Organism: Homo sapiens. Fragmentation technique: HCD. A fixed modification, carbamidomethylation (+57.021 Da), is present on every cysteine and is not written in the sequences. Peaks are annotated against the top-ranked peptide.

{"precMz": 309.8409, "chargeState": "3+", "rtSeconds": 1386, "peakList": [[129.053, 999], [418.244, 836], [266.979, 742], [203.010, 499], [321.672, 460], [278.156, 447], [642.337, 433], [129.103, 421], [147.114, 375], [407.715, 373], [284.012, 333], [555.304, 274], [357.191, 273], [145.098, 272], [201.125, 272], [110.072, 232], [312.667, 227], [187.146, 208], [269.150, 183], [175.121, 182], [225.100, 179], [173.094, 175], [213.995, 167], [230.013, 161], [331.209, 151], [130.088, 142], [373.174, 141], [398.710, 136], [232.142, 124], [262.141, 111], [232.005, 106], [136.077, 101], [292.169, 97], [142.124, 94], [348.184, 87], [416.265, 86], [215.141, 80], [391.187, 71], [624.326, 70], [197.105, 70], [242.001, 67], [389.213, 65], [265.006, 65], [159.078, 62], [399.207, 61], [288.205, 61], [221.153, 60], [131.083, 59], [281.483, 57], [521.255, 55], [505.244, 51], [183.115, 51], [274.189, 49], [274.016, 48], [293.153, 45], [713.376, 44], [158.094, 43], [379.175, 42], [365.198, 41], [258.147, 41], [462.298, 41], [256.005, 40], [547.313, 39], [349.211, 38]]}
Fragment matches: 110.072 imm(H), 131.083 int. AS-28, 145.098 int. TA-28, 158.094 y1-17, 159.078 int. AS, 173.094 int. TA, 175.121 y1, 187.146 a2, 197.105 int. SH-28, 215.141 b2, 225.100 int. SH, 232.142 y2, 269.150 y5-18^2+, 278.156 y5^2+, 312.667 y6-18^2+, 321.672 y6^2+, 331.209 y3, 348.184 y7-18^2+, 357.191 y7^2+, 398.710 y8-18^2+, 407.715 y8^2+, 418.244 y4, 555.304 y5, 624.326 y6-18, 642.337 y6, 713.376 y7
Hits:
- ITASHSVGR [very high, 99%]
Modifications: none
Mass error: +8.1 ppm
Intensity explained: 49%
Cleavages seen: 8 of 8
From protein: Radial spoke head 14 homolog (RSPH14, Q9UHP6)
Observed mass: 926.501 Da
Order not shown by the fragments: none